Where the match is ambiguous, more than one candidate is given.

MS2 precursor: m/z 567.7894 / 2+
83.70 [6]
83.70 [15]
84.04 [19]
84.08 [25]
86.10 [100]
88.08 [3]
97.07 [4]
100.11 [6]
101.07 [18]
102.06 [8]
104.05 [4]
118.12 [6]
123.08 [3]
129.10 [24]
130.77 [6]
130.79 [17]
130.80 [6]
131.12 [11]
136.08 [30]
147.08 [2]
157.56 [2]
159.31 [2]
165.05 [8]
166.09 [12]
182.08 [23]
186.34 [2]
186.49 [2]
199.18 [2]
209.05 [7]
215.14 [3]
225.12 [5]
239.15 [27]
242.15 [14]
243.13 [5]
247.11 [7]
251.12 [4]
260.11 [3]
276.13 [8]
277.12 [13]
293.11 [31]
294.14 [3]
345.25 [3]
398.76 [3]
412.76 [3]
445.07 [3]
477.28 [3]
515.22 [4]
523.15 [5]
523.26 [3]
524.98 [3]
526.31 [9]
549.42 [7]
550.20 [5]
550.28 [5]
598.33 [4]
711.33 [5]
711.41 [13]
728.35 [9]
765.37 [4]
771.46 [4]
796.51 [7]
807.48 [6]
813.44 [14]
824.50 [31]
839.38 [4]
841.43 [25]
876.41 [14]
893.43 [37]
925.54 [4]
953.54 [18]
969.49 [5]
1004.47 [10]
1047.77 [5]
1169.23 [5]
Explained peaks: [(166.09, "y1"), (294.14, "y2"), (765.37, "y6"), (893.43, "y7"), (242.15, "b2"), (526.31, "b4"), (841.43, "b7"), (969.49, "b8"), (276.13, "y2-18"), (277.12, "y2-17"), (876.41, "y7-17"), (1004.47, "y8-17"), (225.12, "b2-17"), (813.44, "a7"), (84.04, "Q-17 immonium"), (86.10, "L/I immonium"), (101.07, "Q immonium"), (104.05, "M immonium")]
Possible peptides:
* IQQRPSMQF - 99%
Mods: none
Calculated monoisotopic mass: 1133.5652 Da
Intensity explained: 41%
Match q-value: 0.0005
Source protein: Protein zyg-11 homolog B (ZYG11B, Q9C0D3)
Position in protein: 288-296
Species: Homo sapiens
Observed mass: 1133.564 Da

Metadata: This sample is of Homo sapiens origin. The peptides under study were measured in the absence of a protease digestion step. Source instrument: Q Exactive HF.